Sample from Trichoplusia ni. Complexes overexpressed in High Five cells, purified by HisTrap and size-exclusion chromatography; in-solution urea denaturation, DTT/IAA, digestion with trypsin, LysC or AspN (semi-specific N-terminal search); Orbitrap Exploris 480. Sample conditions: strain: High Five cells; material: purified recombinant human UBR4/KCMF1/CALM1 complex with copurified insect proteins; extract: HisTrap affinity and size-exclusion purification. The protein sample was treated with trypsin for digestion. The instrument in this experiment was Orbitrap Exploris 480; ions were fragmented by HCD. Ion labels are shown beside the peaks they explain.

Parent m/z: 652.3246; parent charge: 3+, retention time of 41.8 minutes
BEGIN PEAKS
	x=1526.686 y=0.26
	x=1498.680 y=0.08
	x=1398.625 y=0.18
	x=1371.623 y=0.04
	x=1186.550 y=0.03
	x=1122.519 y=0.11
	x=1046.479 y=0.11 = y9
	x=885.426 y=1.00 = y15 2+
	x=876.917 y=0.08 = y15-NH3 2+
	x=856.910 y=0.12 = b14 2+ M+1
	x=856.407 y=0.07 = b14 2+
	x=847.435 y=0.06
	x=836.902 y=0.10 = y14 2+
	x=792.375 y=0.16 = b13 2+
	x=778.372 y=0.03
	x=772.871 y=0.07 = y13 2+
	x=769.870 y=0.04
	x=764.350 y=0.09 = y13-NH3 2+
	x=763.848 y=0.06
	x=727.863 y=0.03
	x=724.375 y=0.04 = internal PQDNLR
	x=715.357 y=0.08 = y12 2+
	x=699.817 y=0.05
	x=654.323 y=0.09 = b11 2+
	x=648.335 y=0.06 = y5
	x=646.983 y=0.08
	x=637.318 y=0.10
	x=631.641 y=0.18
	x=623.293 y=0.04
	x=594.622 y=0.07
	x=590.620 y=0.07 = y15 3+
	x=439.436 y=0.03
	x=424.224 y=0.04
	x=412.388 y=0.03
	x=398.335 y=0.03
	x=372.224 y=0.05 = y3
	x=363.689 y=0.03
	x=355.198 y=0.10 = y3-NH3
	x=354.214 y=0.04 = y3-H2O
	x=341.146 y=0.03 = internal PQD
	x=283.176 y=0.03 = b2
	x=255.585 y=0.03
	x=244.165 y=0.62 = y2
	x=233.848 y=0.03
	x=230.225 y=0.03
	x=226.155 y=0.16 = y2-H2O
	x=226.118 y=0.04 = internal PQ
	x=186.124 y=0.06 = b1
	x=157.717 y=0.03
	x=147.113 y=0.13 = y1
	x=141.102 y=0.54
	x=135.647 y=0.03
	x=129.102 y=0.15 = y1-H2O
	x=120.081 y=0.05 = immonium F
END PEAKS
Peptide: (cam)-KPQDNLRPEGDFEQPK
Probability: 0.70
Also possible: K(cam)PQDNLRPEGDFEQPK (0.15)
Positional isomers that this scan does not fully resolve.
From protein: Titin isoform X1 (LOC113495447, A0A7E5VNR1)
Taxon: Trichoplusia ni